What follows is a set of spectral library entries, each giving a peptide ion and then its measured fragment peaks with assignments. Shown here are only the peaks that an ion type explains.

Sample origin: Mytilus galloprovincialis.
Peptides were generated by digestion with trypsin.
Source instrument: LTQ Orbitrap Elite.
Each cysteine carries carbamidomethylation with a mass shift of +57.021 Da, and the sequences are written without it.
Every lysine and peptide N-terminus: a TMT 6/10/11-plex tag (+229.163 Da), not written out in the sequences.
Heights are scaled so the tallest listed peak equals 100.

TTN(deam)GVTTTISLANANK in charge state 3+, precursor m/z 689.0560
#1 173.129 / 10 [internal VT-CO]
#2 187.144 / 8 [internal TI-CO]
#3 201.124 / 12 [internal VT]
#4 215.140 / 5 [internal TI]
#5 230.171 / 79 [whole tag]
#6 331.218 / 9 [b1]
#7 376.276 / 44 [y1]
#8 432.265 / 6 [b2]
#9 490.320 / 35 [y2]
#10 547.292 / 57 [b3]
#11 561.357 / 34 [y3]
#12 604.315 / 70 [b4]
#13 658.374 / 12 [y4-NH3]
#14 675.397 / 72 [y4]
#15 703.383 / 100 [b5]
#16 729.410 / 9 [y5-NH3]
#17 746.434 / 51 [y5]
#18 786.420 / 27 [b6-H2O]
#19 804.431 / 60 [b6]
#20 859.518 / 15 [y6]
#21 887.467 / 32 [b7-H2O]
#22 905.479 / 29 [b7]
#23 929.523 / 16 [y7-NH3]
#24 946.551 / 31 [y7]
#25 988.516 / 54 [b8-H2O]
#26 1006.528 / 33 [b8]
#27 1188.629 / 49 [b10-H2O]
#28 1206.640 / 11 [b10]
Posterior probability: 99%